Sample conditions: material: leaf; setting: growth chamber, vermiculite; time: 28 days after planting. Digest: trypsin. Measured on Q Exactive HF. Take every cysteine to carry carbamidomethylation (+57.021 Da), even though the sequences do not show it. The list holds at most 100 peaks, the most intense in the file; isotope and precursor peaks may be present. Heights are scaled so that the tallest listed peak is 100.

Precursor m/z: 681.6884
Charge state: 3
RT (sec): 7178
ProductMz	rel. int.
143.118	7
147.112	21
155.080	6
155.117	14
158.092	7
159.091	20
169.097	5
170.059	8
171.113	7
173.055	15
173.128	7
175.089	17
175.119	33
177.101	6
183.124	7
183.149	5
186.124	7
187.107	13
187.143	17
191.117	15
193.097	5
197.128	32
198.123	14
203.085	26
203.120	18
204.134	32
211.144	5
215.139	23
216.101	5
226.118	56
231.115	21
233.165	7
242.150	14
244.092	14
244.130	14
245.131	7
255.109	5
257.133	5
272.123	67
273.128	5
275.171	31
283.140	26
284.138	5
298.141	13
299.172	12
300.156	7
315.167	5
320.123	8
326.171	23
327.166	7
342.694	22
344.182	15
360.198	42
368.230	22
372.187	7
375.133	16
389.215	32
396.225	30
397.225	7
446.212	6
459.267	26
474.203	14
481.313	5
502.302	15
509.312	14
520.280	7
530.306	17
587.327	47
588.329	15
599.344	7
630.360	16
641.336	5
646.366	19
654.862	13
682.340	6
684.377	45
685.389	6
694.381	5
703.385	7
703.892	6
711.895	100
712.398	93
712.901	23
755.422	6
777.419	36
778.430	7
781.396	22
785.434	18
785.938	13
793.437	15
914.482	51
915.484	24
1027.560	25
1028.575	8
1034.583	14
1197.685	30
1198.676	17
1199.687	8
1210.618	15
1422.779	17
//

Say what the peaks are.
147.112 y1
173.055 b2
186.124 y2-H2O
187.107 y2-NH3
204.134 y2
244.130 a3
272.123 b3
273.128 b3 13C
275.171 y3
283.140 PQG internal
299.172 QGL internal
372.187 y4-NH3
389.215 y4
396.225 PQGL internal
397.225 PQGL internal 13C
474.203 b5
502.302 y5
599.344 y11(2+)
630.360 y6
646.366 PQGLLH internal
654.862 y12-NH3(2+)
703.385 y13-NH3(2+)
703.892 y13-NH3(2+) 13C
711.895 y13(2+)
712.398 y13(2+) 13C
712.901 y13(2+) 13C2
777.419 y7
778.430 y7 13C
785.434 y14(2+)
785.938 y14(2+) 13C
914.482 y8
915.484 y8 13C
1027.560 y9
1197.685 y11
1422.779 y13

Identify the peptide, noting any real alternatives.
GDVMAFPQGLLHFQINAGK [very strong, 99%]

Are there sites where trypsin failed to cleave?
There are none.

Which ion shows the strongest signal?
The peak at m/z 711.895 is assigned to y13(2+), which represents the last 13 residues (PQGLLHFQINAGK), charge 2+.

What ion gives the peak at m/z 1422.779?
The peak at m/z 1422.779 is assigned to y13, which represents the last 13 residues (PQGLLHFQINAGK), charge 1+.